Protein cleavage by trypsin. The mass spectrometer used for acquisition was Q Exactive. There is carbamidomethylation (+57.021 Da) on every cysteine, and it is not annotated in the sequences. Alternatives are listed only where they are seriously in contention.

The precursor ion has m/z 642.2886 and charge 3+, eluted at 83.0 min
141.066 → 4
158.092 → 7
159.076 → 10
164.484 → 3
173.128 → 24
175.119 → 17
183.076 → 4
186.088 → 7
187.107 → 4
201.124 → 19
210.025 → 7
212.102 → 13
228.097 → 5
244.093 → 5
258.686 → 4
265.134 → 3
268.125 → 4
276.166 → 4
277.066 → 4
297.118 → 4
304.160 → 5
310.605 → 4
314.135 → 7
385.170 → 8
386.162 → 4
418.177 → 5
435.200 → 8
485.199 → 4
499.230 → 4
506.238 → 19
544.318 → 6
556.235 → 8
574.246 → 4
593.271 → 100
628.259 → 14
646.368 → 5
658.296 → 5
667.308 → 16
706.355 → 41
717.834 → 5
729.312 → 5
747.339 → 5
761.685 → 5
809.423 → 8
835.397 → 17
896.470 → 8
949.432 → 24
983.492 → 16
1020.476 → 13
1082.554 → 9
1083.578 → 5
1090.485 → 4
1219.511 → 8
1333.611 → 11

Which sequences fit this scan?
ASASSSTPSEANEISAMER
Chance of being right: 0.99

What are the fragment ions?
{"175.119": "y1 +R", "304.160": "y2 +E", "435.200": "y3 +M", "506.238": "y4 +A", "593.271": "y5 +S", "706.355": "y6 +I", "835.397": "y7 +E", "949.432": "y8 +N", "1020.476": "y9 +A", "1333.611": "y12 +PSE", "667.308": "y12++", "717.834": "y13++ +T", "159.076": "b2 +AS", "1090.485": "b12", "1219.511": "b13 +E", "158.092": "y1-NH3", "418.177": "y3-NH3", "658.296": "y12-H2O++", "141.066": "b2-H2O", "212.102": "b3-H2O", "386.162": "b5-H2O", "574.246": "b7-H2O", "173.128": "int(IS-CO)", "186.088": "int(AN)", "201.124": "int(IS)", "244.093": "int(NE)", "314.135": "int(PSE)", "385.170": "int(PSEA)", "628.259": "int(PSEANE)"}

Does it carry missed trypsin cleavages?
Zero missed sites.

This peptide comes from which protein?
Uncharacterized protein (ECC02_009156, A0A7J6XUY3, Trypanosoma cruzi), residues 38 to 56.

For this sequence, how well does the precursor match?
Theory gives m/z 642.2899; the error is then -2.1 ppm.

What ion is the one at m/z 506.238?
m/z 506.238 = y4; the last 4 residues (AMER), charge 1+.